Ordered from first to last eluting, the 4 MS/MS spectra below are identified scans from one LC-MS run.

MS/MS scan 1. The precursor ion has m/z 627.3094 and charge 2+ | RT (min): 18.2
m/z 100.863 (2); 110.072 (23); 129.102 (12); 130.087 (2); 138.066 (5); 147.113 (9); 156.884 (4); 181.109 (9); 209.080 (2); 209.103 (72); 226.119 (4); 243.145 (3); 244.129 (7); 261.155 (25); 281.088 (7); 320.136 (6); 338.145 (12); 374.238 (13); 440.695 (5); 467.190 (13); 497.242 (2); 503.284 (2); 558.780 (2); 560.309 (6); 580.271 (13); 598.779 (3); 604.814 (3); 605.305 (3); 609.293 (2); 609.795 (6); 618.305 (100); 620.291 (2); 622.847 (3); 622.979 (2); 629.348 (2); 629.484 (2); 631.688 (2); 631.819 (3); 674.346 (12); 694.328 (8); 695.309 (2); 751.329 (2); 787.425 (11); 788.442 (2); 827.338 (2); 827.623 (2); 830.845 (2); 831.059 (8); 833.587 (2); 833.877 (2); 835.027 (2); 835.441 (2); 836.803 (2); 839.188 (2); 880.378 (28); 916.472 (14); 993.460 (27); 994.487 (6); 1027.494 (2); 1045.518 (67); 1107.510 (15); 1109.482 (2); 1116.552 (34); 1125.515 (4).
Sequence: HAEELNGEINK - almost certain, 99%
Mods: none; Precursor error: -0.4 ppm; Observed mass: 1252.604 Da
Fragment matches: {"618.31": "prec-18(2+)", "209.10": "b2", "1045.52": "y9", "1116.55": "y10", "880.38": "b8", "993.46": "b9", "261.16": "y2", "110.07": "immonium H", "1107.51": "b10", "916.47": "y8", "374.24": "y3", "467.19": "b4", "580.27": "b5", "674.35": "y6", "338.15": "b3", "129.10": "y1-18", "787.43": "y7", "147.11": "y1", "181.11": "a2", "694.33": "b6", "244.13": "y2-17", "560.31": "y5", "320.14": "b3-18", "440.70": "b8(2+)", "243.15": "y2-18", "558.78": "y10(2+)", "503.28": "y4", "130.09": "y1-17", "1027.49": "y9-18", "497.24": "b9(2+)", "751.33": "b7"}

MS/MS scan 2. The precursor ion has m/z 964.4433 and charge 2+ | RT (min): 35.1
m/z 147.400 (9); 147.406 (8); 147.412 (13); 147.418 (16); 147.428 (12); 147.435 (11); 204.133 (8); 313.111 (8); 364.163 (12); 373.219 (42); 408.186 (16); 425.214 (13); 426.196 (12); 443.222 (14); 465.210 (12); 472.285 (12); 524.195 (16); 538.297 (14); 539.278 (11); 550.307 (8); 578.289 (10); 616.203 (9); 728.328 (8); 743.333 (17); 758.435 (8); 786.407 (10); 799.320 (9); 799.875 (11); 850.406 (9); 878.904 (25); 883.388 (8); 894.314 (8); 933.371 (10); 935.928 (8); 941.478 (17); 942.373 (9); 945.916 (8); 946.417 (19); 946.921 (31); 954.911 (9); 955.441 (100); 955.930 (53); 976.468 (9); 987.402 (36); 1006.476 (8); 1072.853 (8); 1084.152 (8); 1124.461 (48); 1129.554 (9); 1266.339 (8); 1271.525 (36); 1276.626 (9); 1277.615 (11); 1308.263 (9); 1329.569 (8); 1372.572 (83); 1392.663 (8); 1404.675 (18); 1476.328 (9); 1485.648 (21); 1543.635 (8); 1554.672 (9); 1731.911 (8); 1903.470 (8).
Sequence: GNGTLITFHSTFQC(+57.02)C(+57.02)GK - almost certain, 99%
Mods: carbamidomethylation on C14 and carbamidomethylation on C15; Precursor error: +0.2 ppm; Observed mass: 1926.872 Da
Fragment matches: {"955.44": "prec-18(2+)", "1372.57": "y11", "955.93": "prec-17(2+)", "1124.46": "y9", "987.40": "y8", "1271.53": "y10", "878.90": "y15(2+)", "1485.65": "y12", "1404.68": "b13", "941.48": "b9", "743.33": "y12(2+)", "524.20": "y4", "538.30": "b6-18", "443.22": "b5", "425.21": "b5-18", "364.16": "y3", "426.20": "b5-17", "539.28": "b6-17", "799.88": "y13(2+)", "786.41": "b8-18", "1276.63": "b12", "1129.55": "b11", "850.41": "y14(2+)", "799.32": "y6", "204.13": "y2", "935.93": "y16(2+)", "313.11": "b4-17"}

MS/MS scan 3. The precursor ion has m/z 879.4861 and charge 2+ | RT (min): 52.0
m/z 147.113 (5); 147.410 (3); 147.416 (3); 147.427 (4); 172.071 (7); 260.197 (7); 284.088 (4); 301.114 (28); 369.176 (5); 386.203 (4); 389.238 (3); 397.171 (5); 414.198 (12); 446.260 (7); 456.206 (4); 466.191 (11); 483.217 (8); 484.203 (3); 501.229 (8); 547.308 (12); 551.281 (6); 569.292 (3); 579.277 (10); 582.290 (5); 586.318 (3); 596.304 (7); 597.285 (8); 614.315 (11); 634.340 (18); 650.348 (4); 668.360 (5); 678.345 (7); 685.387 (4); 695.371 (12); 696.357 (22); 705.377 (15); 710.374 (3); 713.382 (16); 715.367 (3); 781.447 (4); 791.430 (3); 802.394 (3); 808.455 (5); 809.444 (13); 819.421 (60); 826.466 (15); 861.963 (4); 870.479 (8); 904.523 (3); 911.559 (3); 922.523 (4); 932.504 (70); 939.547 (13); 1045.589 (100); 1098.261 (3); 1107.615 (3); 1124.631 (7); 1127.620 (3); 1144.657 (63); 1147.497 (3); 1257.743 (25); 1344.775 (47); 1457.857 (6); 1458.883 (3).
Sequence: GNELSLVLLNASTGELK - almost certain, 99%
Mods: none; Precursor error: +0.3 ppm; Observed mass: 1756.958 Da
Fragment matches: {"1045.59": "y10", "932.50": "y9", "1144.66": "y11", "819.42": "y8", "1344.78": "y13", "301.11": "b3", "1257.74": "y12", "696.36": "b7-17", "634.34": "y6", "713.38": "b7", "826.47": "b8", "705.38": "y7", "939.55": "b9", "809.44": "b8-17", "547.31": "y5", "414.20": "b4", "695.37": "b7-18", "614.32": "b6", "483.22": "b5-18", "597.29": "b6-17", "501.23": "b5", "870.48": "prec-18(2+)", "260.20": "y2", "172.07": "b2", "1124.63": "b11", "596.30": "b6-18", "446.26": "y4", "1457.86": "y14", "147.11": "y1", "808.46": "b8-18", "397.17": "b4-17", "386.20": "a4", "685.39": "a7", "922.52": "b9-17", "284.09": "b3-17", "586.32": "a6", "802.39": "y8-17", "1127.62": "y11-17", "911.56": "a9", "389.24": "y3", "484.20": "b5-17"}

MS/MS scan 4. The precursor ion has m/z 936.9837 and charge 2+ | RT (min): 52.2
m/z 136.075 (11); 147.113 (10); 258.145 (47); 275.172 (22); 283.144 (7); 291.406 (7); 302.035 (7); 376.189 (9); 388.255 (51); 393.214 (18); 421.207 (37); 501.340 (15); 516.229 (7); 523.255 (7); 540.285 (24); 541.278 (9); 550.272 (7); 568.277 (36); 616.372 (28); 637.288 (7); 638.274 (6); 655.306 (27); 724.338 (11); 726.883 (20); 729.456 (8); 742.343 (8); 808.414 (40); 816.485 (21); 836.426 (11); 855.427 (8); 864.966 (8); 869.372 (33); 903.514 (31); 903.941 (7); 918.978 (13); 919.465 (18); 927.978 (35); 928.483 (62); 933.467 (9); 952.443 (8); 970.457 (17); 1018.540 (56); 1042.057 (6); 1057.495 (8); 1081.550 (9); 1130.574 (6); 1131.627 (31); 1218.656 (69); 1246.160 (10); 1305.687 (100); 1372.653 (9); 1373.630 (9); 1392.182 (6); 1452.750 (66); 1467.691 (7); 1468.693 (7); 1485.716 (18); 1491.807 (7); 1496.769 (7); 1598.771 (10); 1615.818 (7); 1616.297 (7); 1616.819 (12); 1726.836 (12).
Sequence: SGLYFSSLDSSIDILQK - almost certain, 99%
Mods: none; Precursor error: +0.6 ppm; Observed mass: 1871.953 Da
Fragment matches: {"1305.69": "y12", "1218.66": "y11", "1452.75": "y13", "928.48": "prec-17(2+)", "1018.54": "y9", "388.26": "y3", "258.15": "b3", "808.41": "y14(2+)", "421.21": "b4", "568.28": "b5", "927.98": "prec-18(2+)", "1131.63": "y10", "903.51": "y8", "616.37": "y5", "655.31": "b6", "540.29": "a5", "275.17": "y2", "816.49": "y7", "726.88": "y13(2+)", "1485.72": "b14", "393.21": "a4", "970.46": "b9", "501.34": "y4", "1616.82": "y14 M+1", "1726.84": "b16", "136.08": "immonium Y", "724.34": "b7-18", "147.11": "y1", "1598.77": "b15", "864.97": "y15(2+)", "1057.50": "b10", "952.44": "b9-18", "742.34": "b7", "729.46": "y6", "855.43": "b8", "1468.69": "b14-18 M+1", "1615.82": "y14", "550.27": "b5-18", "637.29": "b6-18", "1467.69": "b14-18"}

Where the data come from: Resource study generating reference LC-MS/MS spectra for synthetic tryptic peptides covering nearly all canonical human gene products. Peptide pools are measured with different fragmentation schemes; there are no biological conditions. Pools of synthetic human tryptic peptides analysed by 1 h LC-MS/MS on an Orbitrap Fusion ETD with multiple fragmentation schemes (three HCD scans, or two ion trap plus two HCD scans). Fragmentation | HCD. These are synthetic peptides, not a digest.